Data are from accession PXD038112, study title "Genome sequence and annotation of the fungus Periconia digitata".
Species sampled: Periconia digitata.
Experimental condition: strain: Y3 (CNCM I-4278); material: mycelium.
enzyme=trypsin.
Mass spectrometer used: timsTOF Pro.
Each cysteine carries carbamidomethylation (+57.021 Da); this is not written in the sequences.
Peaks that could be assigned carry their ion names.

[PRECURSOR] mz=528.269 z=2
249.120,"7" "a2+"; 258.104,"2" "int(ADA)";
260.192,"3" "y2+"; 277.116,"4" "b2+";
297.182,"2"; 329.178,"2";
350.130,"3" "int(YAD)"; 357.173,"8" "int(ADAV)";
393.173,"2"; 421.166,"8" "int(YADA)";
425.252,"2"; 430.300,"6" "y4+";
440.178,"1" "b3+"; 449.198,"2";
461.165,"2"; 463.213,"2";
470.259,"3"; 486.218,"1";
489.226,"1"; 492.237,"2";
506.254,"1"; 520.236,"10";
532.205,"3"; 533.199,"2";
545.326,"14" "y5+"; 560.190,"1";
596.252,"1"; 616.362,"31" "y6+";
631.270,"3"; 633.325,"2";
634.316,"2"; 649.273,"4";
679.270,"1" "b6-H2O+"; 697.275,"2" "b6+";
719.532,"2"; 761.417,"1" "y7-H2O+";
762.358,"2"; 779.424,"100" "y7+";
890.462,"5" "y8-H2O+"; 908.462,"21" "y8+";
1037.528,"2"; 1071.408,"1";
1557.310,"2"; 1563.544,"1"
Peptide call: FEYADAVIK 99%
PTMs: none | Molecular formula: C50H74N10O15 | Share of listed intensity explained: 78% | Bonds covered: 7 of 8 | From protein: Isocitrate dehydrogenase [NAD] subunit 2, mitochondrial (PDIGIT_LOCUS154, A0A9W4XFY5) | Protein positions: 373-381 | Taxon: Periconia digitata | Specificity: one end was not made by the enzyme